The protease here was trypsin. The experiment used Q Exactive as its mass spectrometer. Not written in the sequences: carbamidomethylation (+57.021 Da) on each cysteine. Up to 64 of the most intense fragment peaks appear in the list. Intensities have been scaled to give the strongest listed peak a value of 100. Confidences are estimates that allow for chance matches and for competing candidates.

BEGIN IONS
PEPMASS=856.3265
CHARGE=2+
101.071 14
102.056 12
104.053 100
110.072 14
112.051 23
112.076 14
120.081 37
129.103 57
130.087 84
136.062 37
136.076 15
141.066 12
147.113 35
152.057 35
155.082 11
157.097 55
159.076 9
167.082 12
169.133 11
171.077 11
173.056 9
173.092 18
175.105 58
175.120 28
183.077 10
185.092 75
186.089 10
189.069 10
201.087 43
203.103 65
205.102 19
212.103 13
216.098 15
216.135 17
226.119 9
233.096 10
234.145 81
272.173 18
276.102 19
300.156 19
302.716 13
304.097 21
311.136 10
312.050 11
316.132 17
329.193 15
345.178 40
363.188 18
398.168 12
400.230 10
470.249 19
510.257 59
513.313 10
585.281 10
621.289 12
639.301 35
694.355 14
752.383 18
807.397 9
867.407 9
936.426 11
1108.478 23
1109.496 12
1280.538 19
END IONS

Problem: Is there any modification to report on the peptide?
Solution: Yes, record phosphorylation on S8.

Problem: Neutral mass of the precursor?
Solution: First m/z − 1.00728, then × 2: 1710.638 Da.

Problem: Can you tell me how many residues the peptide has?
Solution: Residue count: 15.

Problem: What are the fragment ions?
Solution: y1 +K = 147.113, y2 +S = 234.145, y3 +E = 363.188, y4 +F = 510.257, y5 +E = 639.301, y6 +I = 752.383, y7 +D = 867.407, b2 +TT = 203.103, y1-18 = 129.103, y1-17 = 130.087, y2-18 = 216.135, y3-18 = 345.178, y5-18 = 621.289, y8-98 = 936.426, y10-98 = 1108.478, y12-98 = 1280.538, b2-18 = 185.092, b3-18 = 316.132, GD internal = 173.056, MG internal = 189.069, TM-28 internal = 205.102, TM internal = 233.096, MGD internal = 304.097, imm. E = 102.056, imm. M = 104.053, imm. F = 120.081

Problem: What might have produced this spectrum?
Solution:
* TTMGDGDS[Phospho]DIEFESK, 99%

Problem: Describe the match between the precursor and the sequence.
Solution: The calculated m/z is 856.3239, so the error is +3.1 ppm.